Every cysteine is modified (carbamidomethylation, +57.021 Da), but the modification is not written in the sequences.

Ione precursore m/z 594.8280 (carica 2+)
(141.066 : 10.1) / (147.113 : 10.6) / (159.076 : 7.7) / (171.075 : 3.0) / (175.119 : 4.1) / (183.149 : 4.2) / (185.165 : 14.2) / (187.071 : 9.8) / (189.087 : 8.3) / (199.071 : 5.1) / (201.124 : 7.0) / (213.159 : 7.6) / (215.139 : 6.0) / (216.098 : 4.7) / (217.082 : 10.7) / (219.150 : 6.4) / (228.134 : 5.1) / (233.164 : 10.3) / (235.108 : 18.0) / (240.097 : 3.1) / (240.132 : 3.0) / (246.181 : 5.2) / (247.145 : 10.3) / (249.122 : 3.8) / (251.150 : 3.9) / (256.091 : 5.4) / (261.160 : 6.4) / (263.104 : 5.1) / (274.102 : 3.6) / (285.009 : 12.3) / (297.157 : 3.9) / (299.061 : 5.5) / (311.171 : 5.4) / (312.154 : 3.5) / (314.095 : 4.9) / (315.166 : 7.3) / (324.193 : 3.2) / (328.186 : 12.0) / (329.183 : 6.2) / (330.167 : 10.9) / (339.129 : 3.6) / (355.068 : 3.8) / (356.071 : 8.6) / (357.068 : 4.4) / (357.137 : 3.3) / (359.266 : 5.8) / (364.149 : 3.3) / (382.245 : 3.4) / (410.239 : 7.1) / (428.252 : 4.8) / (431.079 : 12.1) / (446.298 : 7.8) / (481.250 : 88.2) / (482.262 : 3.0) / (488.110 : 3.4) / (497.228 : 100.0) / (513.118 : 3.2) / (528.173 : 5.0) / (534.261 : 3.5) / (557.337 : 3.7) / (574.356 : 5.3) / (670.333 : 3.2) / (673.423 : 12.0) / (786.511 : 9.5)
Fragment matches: 147.113 is y1 +K, 246.181 is y2 +V, 359.266 is y3 +L, 446.298 is y4 +S, 574.356 is y5 +Q, 673.423 is y6 +V, 786.511 is y7 +L, 187.071 is b2 +AD, 274.102 is b3 +S, 557.337 is y5-NH3, 256.091 is b3-H2O, 159.076 is a2
Putative peptide: ADSELVQSLVK
Chance of being right: 90%
Lower-ranked matches: none close
Modifications: none
Calculated monoisotopic mass: 1187.6398 Da
Mass error: +1.4 ppm
Explained intensity: 15%

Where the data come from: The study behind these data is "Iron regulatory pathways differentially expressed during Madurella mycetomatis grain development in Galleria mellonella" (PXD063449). Sample species: Madurella mycetomatis. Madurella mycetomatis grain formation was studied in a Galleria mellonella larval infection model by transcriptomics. Sample conditions: strain: MM55; material: mycelia; treatment: iron limitation; time: 7 days; medium: iron-deplete yeast nitrogen base with glucose and glutamine, pH 6.5; extract: SDS lysate, FASP tryptic digest. The proteins had been digested by trypsin. MS instrument: Q Exactive | fragmentation: HCD.